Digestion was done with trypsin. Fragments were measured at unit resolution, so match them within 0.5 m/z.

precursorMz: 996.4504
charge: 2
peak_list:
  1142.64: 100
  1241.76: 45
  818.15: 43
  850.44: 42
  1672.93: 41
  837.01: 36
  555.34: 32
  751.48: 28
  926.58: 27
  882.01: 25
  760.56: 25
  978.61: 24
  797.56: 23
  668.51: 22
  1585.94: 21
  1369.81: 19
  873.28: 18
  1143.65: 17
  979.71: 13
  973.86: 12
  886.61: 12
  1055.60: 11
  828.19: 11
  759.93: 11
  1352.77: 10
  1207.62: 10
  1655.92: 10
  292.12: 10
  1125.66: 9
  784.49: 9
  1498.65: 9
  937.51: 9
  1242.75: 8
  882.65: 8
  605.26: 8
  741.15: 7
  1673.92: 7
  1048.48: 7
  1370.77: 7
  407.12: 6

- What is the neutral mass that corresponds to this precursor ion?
  Subtract 1.00728 from the m/z and multiply the result by 2: 1990.886 Da.

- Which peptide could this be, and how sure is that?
  [Carbamidomethyl]-YVSSEQVSEEEINHER
Estimated confidence: fairly confident

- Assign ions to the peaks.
  y9 1142.64; y10 1241.76; b7 850.44; y14 1672.93; y14^2 837.01; y4 555.34; b6 751.48; y7 926.58; y6 797.56; y5 668.51; y13 1585.94; y11 1369.81; y9 13C 1143.65; y15^2 886.61; y8 1055.60; y14-H2O^2 828.19; y11-NH3 1352.77; y14-NH3 1655.92; y9-NH3 1125.66; y13-H2O^2 784.49; y12 1498.65; b8 937.51; y10 13C 1242.75; b5-H2O 605.26; y12-H2O^2 741.15; y14 13C 1673.92; b9-H2O 1048.48; y11 13C 1370.77

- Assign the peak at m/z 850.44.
  The ion b7 gives the peak at m/z 850.44; it corresponds to the first 7 residues (YVSSEQV), charge 1+.